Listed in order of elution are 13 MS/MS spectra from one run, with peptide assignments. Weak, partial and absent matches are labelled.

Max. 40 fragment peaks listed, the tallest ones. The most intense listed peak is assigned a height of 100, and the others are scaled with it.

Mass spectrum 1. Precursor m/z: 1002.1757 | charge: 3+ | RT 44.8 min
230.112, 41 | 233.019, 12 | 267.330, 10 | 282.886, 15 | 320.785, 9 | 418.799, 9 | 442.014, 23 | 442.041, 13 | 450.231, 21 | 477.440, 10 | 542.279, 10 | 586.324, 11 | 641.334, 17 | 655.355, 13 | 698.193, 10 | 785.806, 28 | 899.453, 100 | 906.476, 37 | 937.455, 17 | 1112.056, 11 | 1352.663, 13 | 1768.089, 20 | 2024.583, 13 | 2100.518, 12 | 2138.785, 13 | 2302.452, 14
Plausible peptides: {"SAAAPSRPPAPPQQRAAASYQPPNTGAGASK picked at isotope +2": "less likely", "SAAAPSRPPAPPQQRAAASYQ(+0.98)PPNTGAGASK picked at isotope +1": "less likely", "SAAAPSRPPAPPQ(+0.98)QRAAASYQPPNTGAGASK picked at isotope +1": "less likely", "SAAAPSRPPAPPQQ(+0.98)RAAASYQPPNTGAGASK picked at isotope +1": "less likely"}
Fragment assignments under the best match:
230.112, 41 (b(3)) | 233.019, 12 (none) | 267.330, 10 (none) | 282.886, 15 (none) | 320.785, 9 (none) | 418.799, 9 (none) | 442.014, 23 (none) | 442.041, 13 (none) | 450.231, 21 (y(10)++) | 477.440, 10 (none) | 542.279, 10 (b(12)-NH3++) | 586.324, 11 (none) | 641.334, 17 (b(7)) | 655.355, 13 (none) | 698.193, 10 (none) | 785.806, 28 (none) | 899.453, 100 (y(10)) | 906.476, 37 (b(10)) | 937.455, 17 (none) | 1112.056, 11 (none) | 1352.663, 13 (none) | 1768.089, 20 (none) | 2024.583, 13 (none) | 2100.518, 12 (none) | 2138.785, 13 (none) | 2302.452, 14 (none)

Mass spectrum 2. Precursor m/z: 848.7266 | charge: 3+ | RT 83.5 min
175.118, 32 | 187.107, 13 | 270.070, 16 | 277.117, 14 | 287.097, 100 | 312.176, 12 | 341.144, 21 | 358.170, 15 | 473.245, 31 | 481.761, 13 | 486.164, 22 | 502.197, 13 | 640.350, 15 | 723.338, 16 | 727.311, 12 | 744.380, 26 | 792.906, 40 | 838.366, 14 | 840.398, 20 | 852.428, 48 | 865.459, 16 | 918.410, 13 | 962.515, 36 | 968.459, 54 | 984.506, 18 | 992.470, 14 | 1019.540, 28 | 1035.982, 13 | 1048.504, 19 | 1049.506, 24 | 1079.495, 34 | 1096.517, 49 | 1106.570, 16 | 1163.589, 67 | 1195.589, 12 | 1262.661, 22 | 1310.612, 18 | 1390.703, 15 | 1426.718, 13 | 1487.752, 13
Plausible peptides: {"SNMGNTLKEMQDVQGALQC(+57.02)YTR": "highly likely"}
Molecular formula: C103H170N32O37S3
Monoisotopic mass: 2543.1567 Da
Fragment assignments:
175.118, 32 (y(1)) | 187.107, 13 (none) | 270.070, 16 (none) | 277.117, 14 (none) | 287.097, 100 (none) | 312.176, 12 (none) | 341.144, 21 (none) | 358.170, 15 (none) | 473.245, 31 (none) | 481.761, 13 (none) | 486.164, 22 (none) | 502.197, 13 (none) | 640.350, 15 (none) | 723.338, 16 (none) | 727.311, 12 (y(5)) | 744.380, 26 (none) | 792.906, 40 (none) | 838.366, 14 (none) | 840.398, 20 (y(6)) | 852.428, 48 (none) | 865.459, 16 (none) | 918.410, 13 (none) | 962.515, 36 (none) | 968.459, 54 (y(8)) | 984.506, 18 (none) | 992.470, 14 (none) | 1019.540, 28 (none) | 1035.982, 13 (none) | 1048.504, 19 (none) | 1049.506, 24 (none) | 1079.495, 34 (y(9)-NH3) | 1096.517, 49 (y(9)) | 1106.570, 16 (none) | 1163.589, 67 (none) | 1195.589, 12 (y(10)) | 1262.661, 22 (none) | 1310.612, 18 (y(11)) | 1390.703, 15 (none) | 1426.718, 13 (none) | 1487.752, 13 (none)

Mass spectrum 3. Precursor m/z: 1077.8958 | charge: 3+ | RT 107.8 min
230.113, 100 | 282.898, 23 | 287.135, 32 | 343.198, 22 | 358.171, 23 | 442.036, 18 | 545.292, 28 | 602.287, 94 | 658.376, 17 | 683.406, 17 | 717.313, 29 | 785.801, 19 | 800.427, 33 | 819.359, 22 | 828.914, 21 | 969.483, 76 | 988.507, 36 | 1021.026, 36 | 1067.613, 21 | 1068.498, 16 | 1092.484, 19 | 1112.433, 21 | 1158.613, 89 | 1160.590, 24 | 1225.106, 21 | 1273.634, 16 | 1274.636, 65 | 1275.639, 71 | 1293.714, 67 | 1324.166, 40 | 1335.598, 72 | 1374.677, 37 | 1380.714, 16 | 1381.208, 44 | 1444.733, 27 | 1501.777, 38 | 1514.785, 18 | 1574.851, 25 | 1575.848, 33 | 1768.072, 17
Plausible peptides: {"TQLQLVVERPEPPSPGQTN(+0.98)GISTPEQLTGR picked at isotope +1": "highly likely"}
Molecular formula: C138H228N40O49
Monoisotopic mass: 3229.6579 Da
Fragment assignments:
230.113, 100 (b(2)) | 282.898, 23 (none) | 287.135, 32 (GQT internal) | 343.198, 22 (b(3)) | 358.171, 23 (none) | 442.036, 18 (none) | 545.292, 28 (none) | 602.287, 94 (none) | 658.376, 17 (none) | 683.406, 17 (b(6)) | 717.313, 29 (none) | 785.801, 19 (none) | 800.427, 33 (y(7)) | 819.359, 22 (none) | 828.914, 21 (y(16)++) | 969.483, 76 (y(19)++) | 988.507, 36 (y(9)) | 1021.026, 36 (none) | 1067.613, 21 (b(9)) | 1068.498, 16 (none) | 1092.484, 19 (none) | 1112.433, 21 (none) | 1158.613, 89 (y(11)) | 1160.590, 24 (y(22)++) | 1225.106, 21 (y(23)++) | 1273.634, 16 (y(12)) | 1274.636, 65 (y(24)++) | 1275.639, 71 (none) | 1293.714, 67 (b(11)) | 1324.166, 40 (y(25)++) | 1335.598, 72 (none) | 1374.677, 37 (y(13)) | 1380.714, 16 (y(26)++) | 1381.208, 44 (y(26)++ isotope) | 1444.733, 27 (y(27)++) | 1501.777, 38 (none) | 1514.785, 18 (none) | 1574.851, 25 (b(14)) | 1575.848, 33 (b(14) isotope) | 1768.072, 17 (none)

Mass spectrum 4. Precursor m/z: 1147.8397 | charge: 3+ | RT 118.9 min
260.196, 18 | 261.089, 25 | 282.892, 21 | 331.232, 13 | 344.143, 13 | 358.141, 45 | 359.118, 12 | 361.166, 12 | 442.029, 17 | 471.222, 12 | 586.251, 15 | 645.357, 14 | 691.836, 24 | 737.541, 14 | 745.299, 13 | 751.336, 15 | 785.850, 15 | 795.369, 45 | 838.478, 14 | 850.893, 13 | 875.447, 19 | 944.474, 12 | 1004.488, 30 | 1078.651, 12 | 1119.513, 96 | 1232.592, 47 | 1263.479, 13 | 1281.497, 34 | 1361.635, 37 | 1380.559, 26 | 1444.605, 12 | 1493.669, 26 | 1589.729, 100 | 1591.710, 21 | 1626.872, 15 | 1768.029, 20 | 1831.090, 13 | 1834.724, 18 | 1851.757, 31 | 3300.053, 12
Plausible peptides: {"EMFEEDKQEDVLDDQPMEIDEETNEAALK picked at isotope +1": "highly likely"}
Molecular formula: C143H222N34O60S2
Monoisotopic mass: 3439.4807 Da
Fragment assignments:
260.196, 18 (y(2)) | 261.089, 25 (b(2)) | 282.892, 21 (none) | 331.232, 13 (y(3)) | 344.143, 13 (EDV internal) | 358.141, 45 (PME internal) | 359.118, 12 (DDQ internal) | 361.166, 12 (none) | 442.029, 17 (none) | 471.222, 12 (PMEI internal) | 586.251, 15 (PMEID internal) | 645.357, 14 (y(6)) | 691.836, 24 (none) | 737.541, 14 (none) | 745.299, 13 (none) | 751.336, 15 (none) | 785.850, 15 (none) | 795.369, 45 (y(14)++) | 838.478, 14 (none) | 850.893, 13 (y(15)-NH3++) | 875.447, 19 (y(8)) | 944.474, 12 (none) | 1004.488, 30 (y(9)) | 1078.651, 12 (none) | 1119.513, 96 (y(10)) | 1232.592, 47 (y(11)) | 1263.479, 13 (b(10)-H2O) | 1281.497, 34 (b(10)) | 1361.635, 37 (y(12)) | 1380.559, 26 (b(11)) | 1444.605, 12 (none) | 1493.669, 26 (none) | 1589.729, 100 (y(14)) | 1591.710, 21 (none) | 1626.872, 15 (none) | 1768.029, 20 (none) | 1831.090, 13 (none) | 1834.724, 18 (b(15)-NH3) | 1851.757, 31 (b(15)) | 3300.053, 12 (none)

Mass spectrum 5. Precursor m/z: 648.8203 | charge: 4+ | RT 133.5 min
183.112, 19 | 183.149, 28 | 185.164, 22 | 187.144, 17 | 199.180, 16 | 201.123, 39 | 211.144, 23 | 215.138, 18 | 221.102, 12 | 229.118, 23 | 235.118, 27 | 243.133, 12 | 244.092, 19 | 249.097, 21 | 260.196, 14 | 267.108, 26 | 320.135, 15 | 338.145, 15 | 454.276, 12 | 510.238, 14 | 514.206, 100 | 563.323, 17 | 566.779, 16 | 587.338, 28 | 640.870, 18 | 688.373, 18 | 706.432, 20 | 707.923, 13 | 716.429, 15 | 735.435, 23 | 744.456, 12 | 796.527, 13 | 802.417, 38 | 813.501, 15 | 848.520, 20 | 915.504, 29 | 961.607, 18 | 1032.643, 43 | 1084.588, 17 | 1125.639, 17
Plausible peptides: {"WNTHTPLDEEQDPLLNSFGHLK picked at isotope +1": "highly likely"}
Molecular formula: C116H171N31O37
Monoisotopic mass: 2590.2452 Da
Fragment assignments:
183.112, 19 (none) | 183.149, 28 (none) | 185.164, 22 (none) | 187.144, 17 (none) | 199.180, 16 (none) | 201.123, 39 (y(5)+++) | 211.144, 23 (none) | 215.138, 18 (none) | 221.102, 12 (none) | 229.118, 23 (none) | 235.118, 27 (none) | 243.133, 12 (none) | 244.092, 19 (none) | 249.097, 21 (none) | 260.196, 14 (y(2)) | 267.108, 26 (none) | 320.135, 15 (none) | 338.145, 15 (none) | 454.276, 12 (y(4)) | 510.238, 14 (none) | 514.206, 100 (none) | 563.323, 17 (y(10)++) | 566.779, 16 (none) | 587.338, 28 (none) | 640.870, 18 (none) | 688.373, 18 (y(6)) | 706.432, 20 (none) | 707.923, 13 (none) | 716.429, 15 (none) | 735.435, 23 (none) | 744.456, 12 (none) | 796.527, 13 (none) | 802.417, 38 (y(7)) | 813.501, 15 (none) | 848.520, 20 (none) | 915.504, 29 (y(8)) | 961.607, 18 (none) | 1032.643, 43 (none) | 1084.588, 17 (none) | 1125.639, 17 (y(10))

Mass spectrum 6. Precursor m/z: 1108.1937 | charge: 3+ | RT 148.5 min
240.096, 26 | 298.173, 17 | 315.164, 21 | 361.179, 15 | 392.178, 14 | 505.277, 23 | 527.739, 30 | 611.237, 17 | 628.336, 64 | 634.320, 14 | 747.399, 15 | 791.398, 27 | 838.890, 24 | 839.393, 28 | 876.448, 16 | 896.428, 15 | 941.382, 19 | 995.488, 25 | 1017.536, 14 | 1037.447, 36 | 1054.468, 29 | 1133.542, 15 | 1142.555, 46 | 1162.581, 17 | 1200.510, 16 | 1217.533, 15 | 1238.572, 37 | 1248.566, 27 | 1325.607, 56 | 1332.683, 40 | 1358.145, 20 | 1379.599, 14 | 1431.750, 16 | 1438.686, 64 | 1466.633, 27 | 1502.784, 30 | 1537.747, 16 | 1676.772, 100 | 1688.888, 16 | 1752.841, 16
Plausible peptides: {"QQEQDPTNLYISNLP(+15.99)VSMDEQELENMLK": "more likely than not", "QQEQDPTNLYISNLPVSM(+15.99)DEQELENMLK": "less likely"}
Fragment assignments under the best match:
240.096, 26 (b(2)-NH3) | 298.173, 17 (none) | 315.164, 21 (ISN internal) | 361.179, 15 (none) | 392.178, 14 (none) | 505.277, 23 (y(4)) | 527.739, 30 (none) | 611.237, 17 (b(5)-H2O) | 628.336, 64 (none) | 634.320, 14 (y(5)) | 747.399, 15 (y(6)) | 791.398, 27 (none) | 838.890, 24 (none) | 839.393, 28 (none) | 876.448, 16 (y(7)) | 896.428, 15 (y(15)++) | 941.382, 19 (b(8)) | 995.488, 25 (none) | 1017.536, 14 (none) | 1037.447, 36 (b(9)-NH3) | 1054.468, 29 (b(9)) | 1133.542, 15 (y(9)) | 1142.555, 46 (none) | 1162.581, 17 (none) | 1200.510, 16 (b(10)-NH3) | 1217.533, 15 (b(10)) | 1238.572, 37 (none) | 1248.566, 27 (y(10)) | 1325.607, 56 (none) | 1332.683, 40 (none) | 1358.145, 20 (none) | 1379.599, 14 (y(11)) | 1431.750, 16 (none) | 1438.686, 64 (none) | 1466.633, 27 (y(12)) | 1502.784, 30 (none) | 1537.747, 16 (none) | 1676.772, 100 (none) | 1688.888, 16 (none) | 1752.841, 16 (none)

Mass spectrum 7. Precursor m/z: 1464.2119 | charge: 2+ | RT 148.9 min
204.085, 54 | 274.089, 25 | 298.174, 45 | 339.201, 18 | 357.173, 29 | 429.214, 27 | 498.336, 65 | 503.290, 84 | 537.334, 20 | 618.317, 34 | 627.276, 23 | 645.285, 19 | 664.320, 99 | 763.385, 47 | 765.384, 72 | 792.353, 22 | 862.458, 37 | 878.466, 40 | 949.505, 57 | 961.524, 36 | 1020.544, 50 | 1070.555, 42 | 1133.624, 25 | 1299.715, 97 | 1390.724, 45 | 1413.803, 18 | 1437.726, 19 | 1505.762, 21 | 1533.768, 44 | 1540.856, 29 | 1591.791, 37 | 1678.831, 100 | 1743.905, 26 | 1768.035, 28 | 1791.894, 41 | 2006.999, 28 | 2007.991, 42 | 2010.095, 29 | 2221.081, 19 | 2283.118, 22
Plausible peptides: {"SPLMSEFQSQ(+0.98)ISSNQELAAIFDSIQR": "about even", "SPLMSEFQ(+0.98)SQISSNQELAAIFDSIQR": "less likely", "SPLMSEFQSQISSNQELAAIFDSIQR picked at isotope +1": "less likely"}
Fragment assignments under the best match:
204.085, 54 (none) | 274.089, 25 (none) | 298.174, 45 (b(3)) | 339.201, 18 (none) | 357.173, 29 (none) | 429.214, 27 (b(4)) | 498.336, 65 (none) | 503.290, 84 (y(4)) | 537.334, 20 (none) | 618.317, 34 (y(5)) | 627.276, 23 (b(6)-H2O) | 645.285, 19 (b(6)) | 664.320, 99 (none) | 763.385, 47 (none) | 765.384, 72 (y(6)) | 792.353, 22 (b(7)) | 862.458, 37 (none) | 878.466, 40 (y(7)) | 949.505, 57 (y(8)) | 961.524, 36 (none) | 1020.544, 50 (y(9)) | 1070.555, 42 (none) | 1133.624, 25 (y(10)) | 1299.715, 97 (none) | 1390.724, 45 (y(12)) | 1413.803, 18 (none) | 1437.726, 19 (none) | 1505.762, 21 (none) | 1533.768, 44 (none) | 1540.856, 29 (none) | 1591.791, 37 (y(14)) | 1678.831, 100 (y(15)) | 1743.905, 26 (none) | 1768.035, 28 (none) | 1791.894, 41 (none) | 2006.999, 28 (none) | 2007.991, 42 (y(18)) | 2010.095, 29 (none) | 2221.081, 19 (none) | 2283.118, 22 (y(20))

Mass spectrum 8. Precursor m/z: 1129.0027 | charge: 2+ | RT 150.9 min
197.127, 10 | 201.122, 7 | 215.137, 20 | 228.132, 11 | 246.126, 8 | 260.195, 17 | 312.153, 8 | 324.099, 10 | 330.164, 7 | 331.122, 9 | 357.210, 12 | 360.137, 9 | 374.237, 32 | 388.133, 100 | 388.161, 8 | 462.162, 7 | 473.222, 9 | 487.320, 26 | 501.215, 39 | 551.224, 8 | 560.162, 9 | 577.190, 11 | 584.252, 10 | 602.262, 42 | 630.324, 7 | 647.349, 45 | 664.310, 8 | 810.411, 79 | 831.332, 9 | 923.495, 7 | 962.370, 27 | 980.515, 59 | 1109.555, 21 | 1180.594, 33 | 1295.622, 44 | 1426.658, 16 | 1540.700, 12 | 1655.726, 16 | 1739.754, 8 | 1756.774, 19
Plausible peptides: {"C(+39.99)MLLTDNMDAEGIYC(+57.02)LNLK": "more likely than not"}
Fragment assignments:
197.127, 10 (LT-H2O internal) | 201.122, 7 (none) | 215.137, 20 (LT internal) | 228.132, 11 (LN internal) | 246.126, 8 (none) | 260.195, 17 (y(2)) | 312.153, 8 (LTD-H2O internal) | 324.099, 10 (YC(+57.02) internal) | 330.164, 7 (LTD internal) | 331.122, 9 (TDN internal) | 357.210, 12 (y(3)-NH3) | 360.137, 9 (a(3)) | 374.237, 32 (y(3)) | 388.133, 100 (b(3)) | 388.161, 8 (C(+57.02)LN internal) | 462.162, 7 (TDNM internal) | 473.222, 9 (a(4)) | 487.320, 26 (y(4)) | 501.215, 39 (b(4)) | 551.224, 8 (YC(+57.02)LN internal) | 560.162, 9 (none) | 577.190, 11 (none) | 584.252, 10 (b(5)-H2O) | 602.262, 42 (b(5)) | 630.324, 7 (y(5)-NH3) | 647.349, 45 (y(5)) | 664.310, 8 (none) | 810.411, 79 (y(6)) | 831.332, 9 (b(7)) | 923.495, 7 (y(7)) | 962.370, 27 (b(8)) | 980.515, 59 (y(8)) | 1109.555, 21 (y(9)) | 1180.594, 33 (y(10)) | 1295.622, 44 (y(11)) | 1426.658, 16 (y(12)) | 1540.700, 12 (y(13)) | 1655.726, 16 (y(14)) | 1739.754, 8 (y(15)-NH3) | 1756.774, 19 (y(15))

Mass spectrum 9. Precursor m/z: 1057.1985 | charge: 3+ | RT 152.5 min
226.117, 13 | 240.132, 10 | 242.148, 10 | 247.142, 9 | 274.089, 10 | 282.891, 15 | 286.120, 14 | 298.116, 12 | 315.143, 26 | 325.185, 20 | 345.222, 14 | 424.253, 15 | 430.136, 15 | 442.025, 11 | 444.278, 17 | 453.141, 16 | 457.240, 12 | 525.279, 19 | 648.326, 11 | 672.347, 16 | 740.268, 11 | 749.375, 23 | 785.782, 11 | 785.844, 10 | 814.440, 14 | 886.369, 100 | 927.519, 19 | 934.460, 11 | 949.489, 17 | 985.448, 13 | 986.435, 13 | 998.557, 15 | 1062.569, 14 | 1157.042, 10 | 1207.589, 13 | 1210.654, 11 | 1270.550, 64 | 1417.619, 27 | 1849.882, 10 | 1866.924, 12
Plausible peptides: {"YPNIVVGALAASAPIWQFPGMVPC(+57.02)GDFYK picked at isotope +1": "highly likely"}
Molecular formula: C150H218N34O38S2
Monoisotopic mass: 3167.5613 Da
Fragment assignments:
226.117, 13 (none) | 240.132, 10 (none) | 242.148, 10 (GAL internal) | 247.142, 9 (none) | 274.089, 10 (none) | 282.891, 15 (none) | 286.120, 14 (PGM internal) | 298.116, 12 (none) | 315.143, 26 (y(5)++) | 325.185, 20 (PNI internal) | 345.222, 14 (none) | 424.253, 15 (PNIV internal) | 430.136, 15 (PC(+57.02)GD internal) | 442.025, 11 (none) | 444.278, 17 (none) | 453.141, 16 (none) | 457.240, 12 (y(3)) | 525.279, 19 (PIWQ internal) | 648.326, 11 (none) | 672.347, 16 (PIWQF internal) | 740.268, 11 (PC(+57.02)GDFY internal) | 749.375, 23 (none) | 785.782, 11 (none) | 785.844, 10 (none) | 814.440, 14 (b(8)) | 886.369, 100 (y(7)) | 927.519, 19 (b(9)) | 934.460, 11 (none) | 949.489, 17 (none) | 985.448, 13 (y(8)) | 986.435, 13 (none) | 998.557, 15 (b(10)) | 1062.569, 14 (none) | 1157.042, 10 (none) | 1207.589, 13 (none) | 1210.654, 11 (none) | 1270.550, 64 (y(11)) | 1417.619, 27 (y(12)) | 1849.882, 10 (none) | 1866.924, 12 (none)

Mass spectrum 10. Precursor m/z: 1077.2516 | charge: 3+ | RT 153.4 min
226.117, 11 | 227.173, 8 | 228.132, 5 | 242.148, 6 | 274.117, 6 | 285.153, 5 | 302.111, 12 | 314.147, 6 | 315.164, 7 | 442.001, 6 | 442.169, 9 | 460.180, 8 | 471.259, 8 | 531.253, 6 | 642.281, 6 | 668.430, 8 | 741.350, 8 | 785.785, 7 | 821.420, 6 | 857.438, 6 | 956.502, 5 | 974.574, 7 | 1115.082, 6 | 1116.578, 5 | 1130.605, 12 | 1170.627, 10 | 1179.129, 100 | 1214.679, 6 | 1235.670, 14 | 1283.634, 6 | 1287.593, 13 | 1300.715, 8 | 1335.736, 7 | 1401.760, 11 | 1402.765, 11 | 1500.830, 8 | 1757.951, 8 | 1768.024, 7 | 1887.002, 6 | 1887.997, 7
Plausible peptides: {"DWTGVSILPPLYEGTVVTAVNQLEETLRK picked at isotope +1": "highly likely"}
Molecular formula: C146H234N36O46
Monoisotopic mass: 3227.7078 Da
Fragment assignments:
226.117, 11 (none) | 227.173, 8 (IL internal) | 228.132, 5 (none) | 242.148, 6 (QL internal) | 274.117, 6 (a(2)) | 285.153, 5 (AVN internal) | 302.111, 12 (b(2)) | 314.147, 6 (none) | 315.164, 7 (none) | 442.001, 6 (none) | 442.169, 9 (b(4)-H2O) | 460.180, 8 (b(4)) | 471.259, 8 (PPLY internal) | 531.253, 6 (none) | 642.281, 6 (none) | 668.430, 8 (none) | 741.350, 8 (b(7)-H2O) | 785.785, 7 (none) | 821.420, 6 (none) | 857.438, 6 (none) | 956.502, 5 (none) | 974.574, 7 (none) | 1115.082, 6 (none) | 1116.578, 5 (none) | 1130.605, 12 (y(9)) | 1170.627, 10 (y(21)-NH3++) | 1179.129, 100 (y(21)++) | 1214.679, 6 (none) | 1235.670, 14 (y(22)++) | 1283.634, 6 (none) | 1287.593, 13 (none) | 1300.715, 8 (y(11)) | 1335.736, 7 (y(24)++) | 1401.760, 11 (y(12)) | 1402.765, 11 (y(12) isotope) | 1500.830, 8 (y(13)) | 1757.951, 8 (y(16)) | 1768.024, 7 (none) | 1887.002, 6 (y(17)) | 1887.997, 7 (y(17) isotope)

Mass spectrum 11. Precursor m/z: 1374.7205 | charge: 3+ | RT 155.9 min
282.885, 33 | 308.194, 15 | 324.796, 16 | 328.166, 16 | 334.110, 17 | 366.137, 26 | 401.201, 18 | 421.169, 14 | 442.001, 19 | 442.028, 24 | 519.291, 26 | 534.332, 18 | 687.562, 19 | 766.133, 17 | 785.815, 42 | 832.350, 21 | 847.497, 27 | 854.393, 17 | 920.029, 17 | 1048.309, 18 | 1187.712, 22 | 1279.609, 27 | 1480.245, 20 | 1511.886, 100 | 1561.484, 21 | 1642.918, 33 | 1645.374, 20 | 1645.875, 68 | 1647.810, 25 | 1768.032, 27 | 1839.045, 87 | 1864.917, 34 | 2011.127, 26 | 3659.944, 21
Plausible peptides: {"MQSSINGNPPLPNPYGDTNLTAPVMPVQQLVAEILFVR picked at isotope +1": "about even"}
Fragment assignments:
282.885, 33 (none) | 308.194, 15 (PPL internal) | 324.796, 16 (none) | 328.166, 16 (PVM internal) | 334.110, 17 (none) | 366.137, 26 (none) | 401.201, 18 (none) | 421.169, 14 (none) | 442.001, 19 (none) | 442.028, 24 (none) | 519.291, 26 (PPLPN internal) | 534.332, 18 (y(4)) | 687.562, 19 (none) | 766.133, 17 (none) | 785.815, 42 (none) | 832.350, 21 (b(8)) | 847.497, 27 (y(7)) | 854.393, 17 (none) | 920.029, 17 (y(16)++) | 1048.309, 18 (none) | 1187.712, 22 (y(10)) | 1279.609, 27 (none) | 1480.245, 20 (none) | 1511.886, 100 (y(13)) | 1561.484, 21 (none) | 1642.918, 33 (y(14)) | 1645.374, 20 (y(30)++) | 1645.875, 68 (y(30)++ isotope) | 1647.810, 25 (none) | 1768.032, 27 (none) | 1839.045, 87 (y(16)) | 1864.917, 34 (none) | 2011.127, 26 (y(18)) | 3659.944, 21 (none)

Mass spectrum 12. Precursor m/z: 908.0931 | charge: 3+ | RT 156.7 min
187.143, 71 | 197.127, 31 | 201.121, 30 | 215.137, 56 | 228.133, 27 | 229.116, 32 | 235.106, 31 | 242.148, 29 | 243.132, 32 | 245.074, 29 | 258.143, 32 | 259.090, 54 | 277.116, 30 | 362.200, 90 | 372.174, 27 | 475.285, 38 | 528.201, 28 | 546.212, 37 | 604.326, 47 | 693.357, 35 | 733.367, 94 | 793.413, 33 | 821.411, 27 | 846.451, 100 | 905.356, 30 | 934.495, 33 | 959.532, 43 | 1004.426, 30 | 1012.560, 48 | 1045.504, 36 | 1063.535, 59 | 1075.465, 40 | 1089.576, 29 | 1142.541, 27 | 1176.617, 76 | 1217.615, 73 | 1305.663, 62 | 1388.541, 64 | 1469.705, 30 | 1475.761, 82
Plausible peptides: {"SN(+0.98)GGQTPFDVADESVEELLEELSQK": "highly likely"}
Molecular formula: C115H180N28O48
Monoisotopic mass: 2721.2505 Da
Fragment assignments:
187.143, 71 (none) | 197.127, 31 (none) | 201.121, 30 (LS internal) | 215.137, 56 (EL-CO internal) | 228.133, 27 (none) | 229.116, 32 (VE internal) | 235.106, 31 (none) | 242.148, 29 (none) | 243.132, 32 (EL internal) | 245.074, 29 (DE internal) | 258.143, 32 (y(2)-NH3) | 259.090, 54 (EE internal) | 277.116, 30 (none) | 362.200, 90 (y(3)) | 372.174, 27 (EEL internal) | 475.285, 38 (y(4)) | 528.201, 28 (b(6)-H2O) | 546.212, 37 (b(6)) | 604.326, 47 (y(5)) | 693.357, 35 (y(12)-H2O++) | 733.367, 94 (y(6)) | 793.413, 33 (none) | 821.411, 27 (none) | 846.451, 100 (y(7)) | 905.356, 30 (b(9)) | 934.495, 33 (none) | 959.532, 43 (y(8)) | 1004.426, 30 (b(10)) | 1012.560, 48 (none) | 1045.504, 36 (none) | 1063.535, 59 (none) | 1075.465, 40 (b(11)) | 1089.576, 29 (none) | 1142.541, 27 (none) | 1176.617, 76 (none) | 1217.615, 73 (y(10)) | 1305.663, 62 (none) | 1388.541, 64 (b(14)-H2O) | 1469.705, 30 (none) | 1475.761, 82 (none)

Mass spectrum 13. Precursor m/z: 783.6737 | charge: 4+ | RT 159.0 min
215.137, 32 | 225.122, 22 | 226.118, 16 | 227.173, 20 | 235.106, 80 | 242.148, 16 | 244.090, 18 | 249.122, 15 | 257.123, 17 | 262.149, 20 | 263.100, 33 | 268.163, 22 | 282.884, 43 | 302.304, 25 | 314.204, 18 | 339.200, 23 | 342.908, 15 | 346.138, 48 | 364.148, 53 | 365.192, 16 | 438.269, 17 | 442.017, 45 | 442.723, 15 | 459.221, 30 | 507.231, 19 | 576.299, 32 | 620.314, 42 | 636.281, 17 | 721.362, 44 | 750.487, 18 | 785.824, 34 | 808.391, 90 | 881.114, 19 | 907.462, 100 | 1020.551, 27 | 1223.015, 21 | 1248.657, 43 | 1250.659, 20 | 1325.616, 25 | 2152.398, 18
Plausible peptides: {"DFTLVMPAVAVGNVGQLAVDLIVSTLNMSR picked at isotope +1": "highly likely"}
Molecular formula: C138H232N36O42S2
Monoisotopic mass: 3129.6566 Da
Fragment assignments:
215.137, 32 (TL internal) | 225.122, 22 (none) | 226.118, 16 (none) | 227.173, 20 (LI internal) | 235.106, 80 (a(2)) | 242.148, 16 (QL internal) | 244.090, 18 (none) | 249.122, 15 (FT internal) | 257.123, 17 (none) | 262.149, 20 (y(2)) | 263.100, 33 (b(2)) | 268.163, 22 (PAV internal) | 282.884, 43 (none) | 302.304, 25 (none) | 314.204, 18 (TLV internal) | 339.200, 23 (PAVA internal) | 342.908, 15 (none) | 346.138, 48 (b(3)-H2O) | 364.148, 53 (b(3)) | 365.192, 16 (none) | 438.269, 17 (PAVAV internal) | 442.017, 45 (none) | 442.723, 15 (none) | 459.221, 30 (b(4)-H2O) | 507.231, 19 (y(4)) | 576.299, 32 (b(5)) | 620.314, 42 (y(5)) | 636.281, 17 (none) | 721.362, 44 (y(6)) | 750.487, 18 (none) | 785.824, 34 (none) | 808.391, 90 (y(7)) | 881.114, 19 (none) | 907.462, 100 (y(8)) | 1020.551, 27 (y(9)) | 1223.015, 21 (none) | 1248.657, 43 (y(11)) | 1250.659, 20 (none) | 1325.616, 25 (none) | 2152.398, 18 (none)

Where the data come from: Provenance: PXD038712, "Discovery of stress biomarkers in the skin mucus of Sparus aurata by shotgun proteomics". The sample comes from Sparus aurata. Recorded for this sample: material: skin mucus; treatment: hypoxia. The peptides come from proteins digested with trypsin. Source instrument: Q Exactive.